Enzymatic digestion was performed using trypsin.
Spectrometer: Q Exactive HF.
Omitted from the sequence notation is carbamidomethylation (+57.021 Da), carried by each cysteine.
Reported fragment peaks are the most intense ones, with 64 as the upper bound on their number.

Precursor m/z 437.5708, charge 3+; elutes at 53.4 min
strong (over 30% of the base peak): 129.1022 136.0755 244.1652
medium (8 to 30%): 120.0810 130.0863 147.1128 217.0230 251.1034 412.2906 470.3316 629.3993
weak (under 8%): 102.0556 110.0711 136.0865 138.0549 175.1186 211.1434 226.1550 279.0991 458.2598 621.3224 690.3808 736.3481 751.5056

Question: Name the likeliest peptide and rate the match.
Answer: KLGLYDYVDPK
Match confidence: 0.99
Other candidates: -

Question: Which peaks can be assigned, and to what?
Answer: 147.1128 -> y1; 244.1652 -> y2; 458.2598 -> y4; 621.3224 -> y5; 736.3481 -> y6; 412.2906 -> b4; 690.3808 -> b6; 129.1022 -> y1-H2O; 130.0863 -> y1-NH3; 226.1550 -> y2-H2O; 251.1034 -> internal YD-CO; 279.0991 -> internal YD; 136.0755 -> Imm-Y

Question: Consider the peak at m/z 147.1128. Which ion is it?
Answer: For m/z 147.1128, the assignment is y1: the last residue (K), charge 1+.